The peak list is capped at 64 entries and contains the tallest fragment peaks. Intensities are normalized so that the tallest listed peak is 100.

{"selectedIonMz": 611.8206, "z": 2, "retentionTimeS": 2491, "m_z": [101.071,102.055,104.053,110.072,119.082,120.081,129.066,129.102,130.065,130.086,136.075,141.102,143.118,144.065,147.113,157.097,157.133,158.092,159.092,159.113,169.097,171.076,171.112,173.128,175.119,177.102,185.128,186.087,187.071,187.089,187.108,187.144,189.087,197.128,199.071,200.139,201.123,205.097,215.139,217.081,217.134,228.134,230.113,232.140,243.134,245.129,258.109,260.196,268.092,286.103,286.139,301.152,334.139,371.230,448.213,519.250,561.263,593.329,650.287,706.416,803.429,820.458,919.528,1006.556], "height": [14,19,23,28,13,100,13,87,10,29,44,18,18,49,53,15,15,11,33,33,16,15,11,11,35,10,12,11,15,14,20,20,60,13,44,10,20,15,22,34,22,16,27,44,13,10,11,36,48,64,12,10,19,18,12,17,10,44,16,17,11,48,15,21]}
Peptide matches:
  DTSVNLGFEIK | almost certain, 99%
Mass error: +2.1 ppm
Matched intensity: 46%
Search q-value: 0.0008
Order not shown by the fragments: D1-T2, G7-E9
Assigned peaks: 102.055 -> immonium E; 120.081 -> immonium F; 129.102 -> y1-H2O; 130.086 -> y1-NH3; 147.113 -> y1; 189.087 -> a2; 199.071 -> b2-H2O; 217.081 -> b2; 260.196 -> y2; 286.103 -> b3-H2O; 301.152 -> internal SVN; 334.139 -> internal GFE; 371.230 -> y3-H2O; 593.329 -> y5; 706.416 -> y6; 803.429 -> y7-NH3; 820.458 -> y7; 919.528 -> y8; 1006.556 -> y9

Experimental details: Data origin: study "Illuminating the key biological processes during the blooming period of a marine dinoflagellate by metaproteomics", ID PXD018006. The sample material stems from Prorocentrum donghaiense. The sample: material: cells (field phytoplankton); setting: coastal sea, dinoflagellate bloom area; extract: tryptic peptides, high-pH reversed-phase fraction. Digestion protease: trypsin. How were the spectra acquired? On Q Exactive HF, using HCD.